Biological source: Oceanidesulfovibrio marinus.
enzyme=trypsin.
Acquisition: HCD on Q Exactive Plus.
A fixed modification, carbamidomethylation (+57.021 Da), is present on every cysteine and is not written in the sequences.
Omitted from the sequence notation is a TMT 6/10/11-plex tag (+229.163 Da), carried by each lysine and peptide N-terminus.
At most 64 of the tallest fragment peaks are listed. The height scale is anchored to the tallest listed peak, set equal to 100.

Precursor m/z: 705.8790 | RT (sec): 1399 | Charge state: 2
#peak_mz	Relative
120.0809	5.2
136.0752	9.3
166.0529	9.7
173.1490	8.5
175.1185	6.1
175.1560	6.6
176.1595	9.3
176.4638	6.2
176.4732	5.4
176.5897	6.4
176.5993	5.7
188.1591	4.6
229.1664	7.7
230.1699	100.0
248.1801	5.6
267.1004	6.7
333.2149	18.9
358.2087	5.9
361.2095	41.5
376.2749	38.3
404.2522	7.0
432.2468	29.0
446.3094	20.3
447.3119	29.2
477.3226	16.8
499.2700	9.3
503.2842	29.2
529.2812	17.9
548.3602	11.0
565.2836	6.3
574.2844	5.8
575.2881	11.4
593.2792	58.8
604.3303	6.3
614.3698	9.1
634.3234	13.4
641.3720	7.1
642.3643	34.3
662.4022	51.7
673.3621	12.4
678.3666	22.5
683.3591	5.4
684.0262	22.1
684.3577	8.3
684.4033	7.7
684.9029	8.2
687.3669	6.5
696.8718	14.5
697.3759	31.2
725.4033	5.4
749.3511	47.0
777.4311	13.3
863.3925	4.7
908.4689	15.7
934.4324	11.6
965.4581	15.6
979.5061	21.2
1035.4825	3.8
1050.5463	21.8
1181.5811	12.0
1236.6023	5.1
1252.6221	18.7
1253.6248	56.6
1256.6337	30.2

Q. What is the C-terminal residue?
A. That is lysine (K).

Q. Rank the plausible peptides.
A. MAAMDNATK, confident, 99%

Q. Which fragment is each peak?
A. 230.1699 [tag ion], 333.2149 [a1], 361.2095 [b1], 376.2749 [y1], 404.2522 [a2], 432.2468 [b2], 477.3226 [y2], 503.2842 [b3], 548.3602 [y3], 634.3234 [b4], 662.4022 [y4], 696.8718 [parent-H2O++], 749.3511 [b5], 777.4311 [y5], 863.3925 [b6], 908.4689 [y6], 934.4324 [b7], 979.5061 [y7], 1035.4825 [b8], 1050.5463 [y8]

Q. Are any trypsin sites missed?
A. There are none.

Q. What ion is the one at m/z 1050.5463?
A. Identity of m/z 1050.5463: y8 - the last 8 residues (AAMDNATK), charge 1+.